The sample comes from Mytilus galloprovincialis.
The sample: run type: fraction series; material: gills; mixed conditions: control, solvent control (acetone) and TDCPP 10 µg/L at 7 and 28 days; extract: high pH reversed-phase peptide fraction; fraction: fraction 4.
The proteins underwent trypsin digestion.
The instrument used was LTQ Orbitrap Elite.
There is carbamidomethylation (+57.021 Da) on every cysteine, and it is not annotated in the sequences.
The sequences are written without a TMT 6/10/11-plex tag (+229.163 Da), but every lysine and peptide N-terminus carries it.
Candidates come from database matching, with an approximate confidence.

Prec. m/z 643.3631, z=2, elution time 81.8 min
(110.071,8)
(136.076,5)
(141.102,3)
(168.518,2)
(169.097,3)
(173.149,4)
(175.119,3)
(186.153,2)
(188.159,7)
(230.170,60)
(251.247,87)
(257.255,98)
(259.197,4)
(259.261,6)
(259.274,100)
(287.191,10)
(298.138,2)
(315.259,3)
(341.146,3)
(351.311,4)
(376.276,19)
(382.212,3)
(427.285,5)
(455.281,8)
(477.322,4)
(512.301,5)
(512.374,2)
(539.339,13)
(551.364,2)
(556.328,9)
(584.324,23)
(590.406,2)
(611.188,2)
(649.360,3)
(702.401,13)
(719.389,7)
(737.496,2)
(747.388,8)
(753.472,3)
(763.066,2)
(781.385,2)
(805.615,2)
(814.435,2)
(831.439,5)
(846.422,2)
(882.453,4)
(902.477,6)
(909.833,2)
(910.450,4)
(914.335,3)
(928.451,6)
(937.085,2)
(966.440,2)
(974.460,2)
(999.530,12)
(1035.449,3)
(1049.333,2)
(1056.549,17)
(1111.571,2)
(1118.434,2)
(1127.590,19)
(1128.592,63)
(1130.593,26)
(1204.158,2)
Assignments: 136.076 = immonium Y; 230.170 = intact tag; 259.197 = a1; 287.191 = b1; 376.276 = y1; 427.285 = a3; 455.281 = b3; 539.339 = y2; 556.328 = a4; 584.324 = b4; 702.401 = y3; 719.389 = a5; 747.388 = b5; 831.439 = y4; 882.453 = a6; 902.477 = y5; 910.450 = b6; 999.530 = y6
ID: GPAEYYK (0.99)
PTMs: only the fixed ones; Elemental formula: C55[13C]8H94N10[15N]2O16; Theoretical neutral mass: 1284.7120 Da; Share of listed intensity explained: 29%; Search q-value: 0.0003; Protein match: alpha-L-fucosidase (MGAL_10B020614, A0A8B6BNN3); Protein's organism: Mytilus galloprovincialis